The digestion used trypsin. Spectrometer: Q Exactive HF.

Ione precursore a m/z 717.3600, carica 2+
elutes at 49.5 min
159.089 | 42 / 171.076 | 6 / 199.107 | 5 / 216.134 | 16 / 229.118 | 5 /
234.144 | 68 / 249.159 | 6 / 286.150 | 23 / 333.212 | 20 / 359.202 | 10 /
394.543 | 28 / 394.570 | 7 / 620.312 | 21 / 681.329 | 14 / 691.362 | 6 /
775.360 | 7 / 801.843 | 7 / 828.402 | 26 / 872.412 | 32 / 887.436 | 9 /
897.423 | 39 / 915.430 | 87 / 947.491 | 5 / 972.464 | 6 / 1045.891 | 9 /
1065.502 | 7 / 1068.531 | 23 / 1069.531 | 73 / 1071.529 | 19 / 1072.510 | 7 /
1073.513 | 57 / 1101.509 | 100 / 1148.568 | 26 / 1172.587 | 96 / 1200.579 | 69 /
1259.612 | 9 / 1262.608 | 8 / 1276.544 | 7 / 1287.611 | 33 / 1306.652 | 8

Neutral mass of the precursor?
Computed: 1432.705 Da. Method: (m/z − 1.00728) × 2.

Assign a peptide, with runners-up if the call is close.
[+42.0106]-SRPPSNFSWVSK - confident, 99%

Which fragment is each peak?
1101.509 (b9); 1172.587 (a10); 915.430 (b8); 1200.579 (b10); 234.144 (y2); 1073.513 (a9); 159.089 (immonium W); 897.423 (b8-H2O); 1287.611 (b11); 1148.568 (y10); 828.402 (b7); 286.150 (b2); 333.212 (y3); 216.134 (y2-H2O); 681.329 (b6); 1259.612 (a11); 887.436 (a8)

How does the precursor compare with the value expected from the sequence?
Expected m/z 717.3622; deviation -3.1 ppm.